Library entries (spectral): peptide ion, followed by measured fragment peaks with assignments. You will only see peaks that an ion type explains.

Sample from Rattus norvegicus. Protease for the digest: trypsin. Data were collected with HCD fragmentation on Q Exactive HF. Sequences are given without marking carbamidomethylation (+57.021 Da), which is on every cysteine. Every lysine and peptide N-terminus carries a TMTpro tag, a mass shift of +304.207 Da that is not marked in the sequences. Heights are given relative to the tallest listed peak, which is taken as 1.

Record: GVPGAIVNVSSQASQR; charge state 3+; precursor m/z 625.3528
155.0816 0.051 "int PG"; 158.0925 0.050 "y1-NH3"; 175.1190 0.226 "y1";
186.1238 0.109 "int VN-CO"; 214.1186 0.151 "int VN"; 216.0979 0.080 "int SQ";
226.1186 0.107 "int PGA"; 286.1508 0.064 "y2-NH3"; 305.2143 0.058 "cleaved tag";
362.2357 0.251 "b1"; 373.1829 0.057 "y3-NH3"; 390.2094 0.080 "y3";
433.3094 0.185 "a2"; 461.2466 0.100 "y4"; 461.3040 0.823 "b2";
589.3055 0.052 "y5"; 615.3786 0.519 "b4"; 658.4209 0.182 "a5";
676.3375 0.161 "y6"; 686.4155 1.000 "b5"; 763.3694 0.488 "y7";
771.5048 0.041 "a6"; 799.4999 0.285 "b6"; 862.4379 0.130 "y8";
959.4547 0.047 "y9-NH3"; 976.4809 0.225 "y9"; 1075.5496 0.070 "y10"
Conf.: secure, 99%